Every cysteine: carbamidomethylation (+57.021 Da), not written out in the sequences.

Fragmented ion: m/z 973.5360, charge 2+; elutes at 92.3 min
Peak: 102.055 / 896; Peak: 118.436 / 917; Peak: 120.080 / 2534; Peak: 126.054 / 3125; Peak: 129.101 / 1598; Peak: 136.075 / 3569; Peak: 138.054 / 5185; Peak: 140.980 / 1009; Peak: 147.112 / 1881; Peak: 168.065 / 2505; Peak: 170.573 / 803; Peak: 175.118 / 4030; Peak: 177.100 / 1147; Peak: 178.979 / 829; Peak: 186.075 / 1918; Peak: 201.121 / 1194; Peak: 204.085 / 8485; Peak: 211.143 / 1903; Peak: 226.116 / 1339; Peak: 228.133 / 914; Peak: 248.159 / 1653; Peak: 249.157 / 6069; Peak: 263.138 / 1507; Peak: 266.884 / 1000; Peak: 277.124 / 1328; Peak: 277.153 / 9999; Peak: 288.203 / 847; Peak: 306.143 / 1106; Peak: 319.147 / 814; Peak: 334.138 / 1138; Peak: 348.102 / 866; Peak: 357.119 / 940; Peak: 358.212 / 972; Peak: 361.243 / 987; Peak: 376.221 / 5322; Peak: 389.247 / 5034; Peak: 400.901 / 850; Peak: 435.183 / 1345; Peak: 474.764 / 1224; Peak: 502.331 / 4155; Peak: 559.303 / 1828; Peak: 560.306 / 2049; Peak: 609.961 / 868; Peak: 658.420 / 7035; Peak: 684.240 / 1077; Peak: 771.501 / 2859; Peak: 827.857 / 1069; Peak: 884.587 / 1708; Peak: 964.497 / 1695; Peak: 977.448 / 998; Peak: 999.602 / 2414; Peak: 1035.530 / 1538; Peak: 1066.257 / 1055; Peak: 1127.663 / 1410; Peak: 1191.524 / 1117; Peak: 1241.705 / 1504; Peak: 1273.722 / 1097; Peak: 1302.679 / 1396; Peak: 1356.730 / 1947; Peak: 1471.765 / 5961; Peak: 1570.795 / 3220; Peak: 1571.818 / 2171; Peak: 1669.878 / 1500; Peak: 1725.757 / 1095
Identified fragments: 175.118 (y1 +R); 288.203 (y2 +L); 389.247 (y3 +T); 502.331 (y4 +I); 658.420 (y6 +GV); 771.501 (y7 +I); 884.587 (y8 +L); 999.602 (y9 +D); 1127.663 (y10 +Q); 1241.705 (y11 +N); 1356.730 (y12 +D); 1471.765 (y13 +D); 277.153 (b2 +IY); 376.221 (b3 +V); 358.212 (b3-H2O); 249.157 (a2); 263.138 (internal YV); 136.075 (imm. Y)
Candidate: IYVVDDNQDLIGVITLR - 0.99
Mods: none
Elemental formula: C87H144N22O28
Calculated monoisotopic mass: 1945.0520 Da
Mass error: +2.8 ppm
Matched intensity: 47%
Bond coverage: 14 of 16
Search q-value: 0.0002
Neutral mass: 1945.057 Da
Order not shown by the fragments: I1-Y2, G12-V13

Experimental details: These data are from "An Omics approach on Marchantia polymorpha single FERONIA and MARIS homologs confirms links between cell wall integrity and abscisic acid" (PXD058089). In terms of species, the sample is from Marchantia polymorpha. Experimental condition: run type: fraction series; material: thallus with rhizoids; pooled conditions: Tak-1, Tak-2, Mpfer-1, Mpmri-1; extract: strong cation exchange fractionation; fraction: SCX fraction 6. Enzyme: trypsin. Acquired on Q Exactive Plus with HCD.